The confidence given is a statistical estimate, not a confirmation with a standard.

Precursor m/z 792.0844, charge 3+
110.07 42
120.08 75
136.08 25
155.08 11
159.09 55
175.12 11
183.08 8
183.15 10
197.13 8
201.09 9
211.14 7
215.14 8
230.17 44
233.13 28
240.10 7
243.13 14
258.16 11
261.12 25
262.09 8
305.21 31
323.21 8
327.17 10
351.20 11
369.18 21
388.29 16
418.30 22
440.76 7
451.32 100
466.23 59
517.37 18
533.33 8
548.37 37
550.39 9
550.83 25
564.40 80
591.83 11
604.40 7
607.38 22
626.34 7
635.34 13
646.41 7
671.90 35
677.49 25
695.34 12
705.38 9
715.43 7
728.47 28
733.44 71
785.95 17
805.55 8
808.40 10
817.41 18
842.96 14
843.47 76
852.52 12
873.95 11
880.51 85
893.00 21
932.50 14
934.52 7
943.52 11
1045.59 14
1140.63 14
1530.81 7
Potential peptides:
1) [TMTpro]-AVDDLNLHSYSNLPIWVN	0.60
Explained peaks: 159.09 is imm W | 110.07 is imm H | 305.21 is cleaved tag | 136.08 is imm Y | 817.41 is b12²⁺ | 1045.59 is b7 | 932.50 is b6 | 635.34 is b9²⁺ | 591.83 is b8²⁺ | 873.95 is b13²⁺ | 808.40 is b12-H2O²⁺ | 705.38 is b4 | 626.34 is b9-H2O²⁺

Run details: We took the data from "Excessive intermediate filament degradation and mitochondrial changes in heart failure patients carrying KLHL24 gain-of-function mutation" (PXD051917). Origin (species): Homo sapiens. The sample was digested using trypsin. Instrument: Orbitrap Exploris 480; fragmentation: HCD.